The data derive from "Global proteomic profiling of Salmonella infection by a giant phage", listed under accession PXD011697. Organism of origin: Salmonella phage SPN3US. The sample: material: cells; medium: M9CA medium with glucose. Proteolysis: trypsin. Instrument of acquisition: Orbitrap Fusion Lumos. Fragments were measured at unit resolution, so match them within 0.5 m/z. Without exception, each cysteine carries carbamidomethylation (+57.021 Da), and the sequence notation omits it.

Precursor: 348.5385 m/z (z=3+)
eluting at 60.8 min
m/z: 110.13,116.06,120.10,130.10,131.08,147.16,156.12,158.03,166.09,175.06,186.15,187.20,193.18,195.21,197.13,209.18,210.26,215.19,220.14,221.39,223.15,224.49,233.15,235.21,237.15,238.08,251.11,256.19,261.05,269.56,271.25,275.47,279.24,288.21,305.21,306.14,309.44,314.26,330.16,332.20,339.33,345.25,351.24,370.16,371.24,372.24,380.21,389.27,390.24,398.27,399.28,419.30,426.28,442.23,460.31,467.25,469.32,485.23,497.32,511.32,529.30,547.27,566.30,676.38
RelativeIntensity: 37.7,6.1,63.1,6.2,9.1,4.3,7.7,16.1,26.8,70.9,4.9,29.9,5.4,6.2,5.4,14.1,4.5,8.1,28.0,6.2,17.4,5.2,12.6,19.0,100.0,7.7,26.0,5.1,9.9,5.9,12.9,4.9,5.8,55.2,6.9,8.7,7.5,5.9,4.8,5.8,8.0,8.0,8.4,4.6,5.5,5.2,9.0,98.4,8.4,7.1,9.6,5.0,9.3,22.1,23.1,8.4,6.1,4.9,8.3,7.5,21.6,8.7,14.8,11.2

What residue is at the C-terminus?
Arginine, symbol R.

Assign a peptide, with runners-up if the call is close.
VHLFSATLR
Probability: 0.99
Alternative assignments: none

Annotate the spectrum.
110.13 immonium H, 120.10 immonium F, 175.06 y1, 209.18 a2, 237.15 b2, 288.21 y2, 332.20 b3-H2O, 371.24 y3-H2O, 389.27 y3, 390.24 y3 iso1, 426.28 b8-H2O^2+, 460.31 y4, 497.32 b4, 529.30 y5-H2O, 547.27 y5, 566.30 b5-H2O, 676.38 y6-H2O